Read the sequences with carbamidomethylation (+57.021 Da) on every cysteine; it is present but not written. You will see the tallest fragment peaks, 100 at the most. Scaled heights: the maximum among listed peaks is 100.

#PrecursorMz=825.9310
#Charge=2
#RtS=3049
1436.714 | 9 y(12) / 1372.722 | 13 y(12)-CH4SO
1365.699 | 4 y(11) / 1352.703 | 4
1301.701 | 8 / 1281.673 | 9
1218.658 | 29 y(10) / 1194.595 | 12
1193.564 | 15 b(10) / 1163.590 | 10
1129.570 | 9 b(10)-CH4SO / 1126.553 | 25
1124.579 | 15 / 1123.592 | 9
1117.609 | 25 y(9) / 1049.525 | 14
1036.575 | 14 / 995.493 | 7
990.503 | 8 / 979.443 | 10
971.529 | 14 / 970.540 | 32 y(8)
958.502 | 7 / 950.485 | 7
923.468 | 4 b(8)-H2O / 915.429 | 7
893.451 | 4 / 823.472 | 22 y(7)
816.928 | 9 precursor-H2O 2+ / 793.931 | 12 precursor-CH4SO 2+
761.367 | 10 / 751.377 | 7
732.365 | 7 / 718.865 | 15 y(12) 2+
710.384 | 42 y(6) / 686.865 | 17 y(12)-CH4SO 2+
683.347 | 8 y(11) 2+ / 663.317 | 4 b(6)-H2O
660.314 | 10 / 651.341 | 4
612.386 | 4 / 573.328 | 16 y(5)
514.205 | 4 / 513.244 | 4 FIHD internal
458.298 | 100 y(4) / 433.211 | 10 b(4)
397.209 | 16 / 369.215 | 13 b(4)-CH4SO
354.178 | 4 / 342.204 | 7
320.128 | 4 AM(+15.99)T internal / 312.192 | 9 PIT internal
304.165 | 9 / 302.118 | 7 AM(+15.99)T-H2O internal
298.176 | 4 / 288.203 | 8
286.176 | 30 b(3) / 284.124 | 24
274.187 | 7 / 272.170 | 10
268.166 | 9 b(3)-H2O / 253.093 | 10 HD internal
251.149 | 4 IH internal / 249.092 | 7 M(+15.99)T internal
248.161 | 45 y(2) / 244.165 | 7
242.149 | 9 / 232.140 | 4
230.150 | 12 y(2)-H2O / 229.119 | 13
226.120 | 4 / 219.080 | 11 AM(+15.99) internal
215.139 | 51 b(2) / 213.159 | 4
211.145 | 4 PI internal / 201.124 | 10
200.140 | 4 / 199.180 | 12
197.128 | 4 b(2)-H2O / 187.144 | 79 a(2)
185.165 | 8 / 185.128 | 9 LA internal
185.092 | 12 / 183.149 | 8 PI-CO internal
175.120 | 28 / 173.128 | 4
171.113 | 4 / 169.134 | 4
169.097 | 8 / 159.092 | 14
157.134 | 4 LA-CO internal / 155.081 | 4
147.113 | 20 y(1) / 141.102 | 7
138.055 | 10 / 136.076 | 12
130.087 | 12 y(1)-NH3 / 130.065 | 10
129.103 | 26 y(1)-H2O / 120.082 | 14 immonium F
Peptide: TLAM(+15.99)TFFIHDPITK - near certain, 99%
PTMs: oxidation on M4 | Formula: C77H119N17O21S | Explained intensity: 60% | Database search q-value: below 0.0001

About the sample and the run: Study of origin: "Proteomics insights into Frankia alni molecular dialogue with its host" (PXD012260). Sample source (organism): Frankia alni ACN14a. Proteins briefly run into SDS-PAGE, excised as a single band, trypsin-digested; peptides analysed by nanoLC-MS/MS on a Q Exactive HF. Experimental condition: strain: ACN14a. The protein sample was treated with trypsin for digestion.